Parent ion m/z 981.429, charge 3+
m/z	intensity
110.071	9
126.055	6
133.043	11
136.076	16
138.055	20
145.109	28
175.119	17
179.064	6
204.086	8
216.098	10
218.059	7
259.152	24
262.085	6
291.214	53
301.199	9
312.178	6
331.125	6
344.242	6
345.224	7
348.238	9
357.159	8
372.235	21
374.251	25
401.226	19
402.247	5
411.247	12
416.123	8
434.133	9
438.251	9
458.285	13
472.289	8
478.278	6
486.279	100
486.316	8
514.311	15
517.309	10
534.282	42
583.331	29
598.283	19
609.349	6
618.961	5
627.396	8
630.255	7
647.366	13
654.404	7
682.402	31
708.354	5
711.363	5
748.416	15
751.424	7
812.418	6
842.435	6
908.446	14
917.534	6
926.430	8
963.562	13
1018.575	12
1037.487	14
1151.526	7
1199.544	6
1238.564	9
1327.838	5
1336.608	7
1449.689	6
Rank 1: [+144.1021]-NLNPVC[+57.0215]GTDM[+15.9949]NTYSNEC[+57.0215]TLC[+57.0215]M[+15.9949]K[+144.1021] (99%)
Elemental formula: C112[13C]6H192N32[15N]2O43S5
Share of listed intensity explained: 64%
Bonds covered: 11 of 21
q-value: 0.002
From protein: Serine protease inhibitor Kazal-type 2 (Spink2, Q8BMY7)
Protein positions: 49-70
Taxon: Mus musculus
Neutral mass: 2941.265 Da
Peak identities:
immonium C(cam) 133.043
immonium Y 136.076
intact tag 145.109
b1 259.152
y1 291.214
int SNE 331.125
a2 344.242
int PVC[+57.0215] 357.159
b2 372.235
y2-CH4SO 374.251
int C[+57.0215]GTD 434.133
y2 438.251
a3 458.285
b3 486.279
y3-CH4SO 534.282
b4 583.331
y3 598.283
int PVC[+57.0215]GTD 630.255
y4-CH4SO 647.366
a5 654.404
b5 682.402
y4 711.363
y5-CH4SO 748.416
y5 812.418
b6 842.435
y6-CH4SO 908.446
y7-CH4SO 1037.487
y8-CH4SO 1151.526
y9-CH4SO 1238.564

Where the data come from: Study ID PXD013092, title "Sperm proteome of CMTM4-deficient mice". Derived from Mus musculus. Recorded for this sample: material: sperm; itraq mix: Cmtm4 knockout and wild type. Digestion was done with trypsin. The instrument used was Q Exactive.